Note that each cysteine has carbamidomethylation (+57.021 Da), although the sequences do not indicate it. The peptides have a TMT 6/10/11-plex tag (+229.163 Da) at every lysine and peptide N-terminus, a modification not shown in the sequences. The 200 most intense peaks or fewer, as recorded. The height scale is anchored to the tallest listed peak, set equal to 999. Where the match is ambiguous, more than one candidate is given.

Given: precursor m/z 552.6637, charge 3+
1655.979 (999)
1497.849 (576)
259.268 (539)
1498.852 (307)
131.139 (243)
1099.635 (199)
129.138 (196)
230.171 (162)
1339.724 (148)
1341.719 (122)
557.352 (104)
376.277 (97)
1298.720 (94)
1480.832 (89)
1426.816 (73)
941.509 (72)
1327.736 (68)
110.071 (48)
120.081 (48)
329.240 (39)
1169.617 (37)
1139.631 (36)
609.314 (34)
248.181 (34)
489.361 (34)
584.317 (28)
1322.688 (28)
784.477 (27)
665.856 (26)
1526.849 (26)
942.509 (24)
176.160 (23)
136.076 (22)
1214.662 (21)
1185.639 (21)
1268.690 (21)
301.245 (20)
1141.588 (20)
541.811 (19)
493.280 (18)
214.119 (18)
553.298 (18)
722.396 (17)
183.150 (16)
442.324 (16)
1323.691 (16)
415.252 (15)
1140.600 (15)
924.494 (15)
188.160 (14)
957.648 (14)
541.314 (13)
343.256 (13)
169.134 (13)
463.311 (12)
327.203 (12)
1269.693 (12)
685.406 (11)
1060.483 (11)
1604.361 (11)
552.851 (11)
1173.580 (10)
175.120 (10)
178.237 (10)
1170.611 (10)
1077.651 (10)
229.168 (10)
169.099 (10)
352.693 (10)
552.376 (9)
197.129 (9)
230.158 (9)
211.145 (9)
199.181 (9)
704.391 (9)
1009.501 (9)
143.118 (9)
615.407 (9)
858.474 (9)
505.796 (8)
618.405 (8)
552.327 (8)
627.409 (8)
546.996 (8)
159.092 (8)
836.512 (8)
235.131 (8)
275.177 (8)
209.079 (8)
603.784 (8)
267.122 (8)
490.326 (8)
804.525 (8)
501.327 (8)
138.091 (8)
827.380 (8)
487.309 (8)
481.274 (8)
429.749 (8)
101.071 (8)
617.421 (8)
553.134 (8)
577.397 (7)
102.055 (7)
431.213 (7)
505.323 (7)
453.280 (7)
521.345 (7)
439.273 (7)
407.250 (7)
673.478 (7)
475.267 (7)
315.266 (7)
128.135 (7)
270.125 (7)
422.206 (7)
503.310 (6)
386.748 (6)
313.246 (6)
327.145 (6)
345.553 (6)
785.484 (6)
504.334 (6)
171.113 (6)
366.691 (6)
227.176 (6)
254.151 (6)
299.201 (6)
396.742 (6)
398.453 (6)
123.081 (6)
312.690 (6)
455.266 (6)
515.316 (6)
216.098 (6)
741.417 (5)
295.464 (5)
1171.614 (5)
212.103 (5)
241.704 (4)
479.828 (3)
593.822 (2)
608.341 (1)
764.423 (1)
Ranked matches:
- VLDQLFAELK + a sodium ion in place of a proton (+21.982 Da) (site open)	strong
From protein: Carboxypeptidase 1 (ypwA, P50848) | Neutral mass: 1654.969 Da
Peak assignments: 376.28: y1, 489.36: y2, 429.75: y5^2+, 1099.64: y7, 1214.66: y8, 1327.74: y9, 329.24: b1, 442.32: b2, 557.35: b3, 685.41: b4, 541.31: y7-H2O^2+, 541.81: y7-NH3^2+, 301.25: a1, 1655.98: precursor, 101.07: imm(Q), 120.08: imm(F), 230.17: cleaved tag, 128.14: reporter ion, 129.14: reporter ion, 131.14: reporter ion

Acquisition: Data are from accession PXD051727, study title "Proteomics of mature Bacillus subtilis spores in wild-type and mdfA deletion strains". Species: Bacillus subtilis PY79. Recorded for this sample: strain: PY79; material: mature spores; extract: high pH reversed-phase peptide fraction; fraction: 6. The proteins underwent trypsin digestion. MS instrument: Orbitrap Fusion.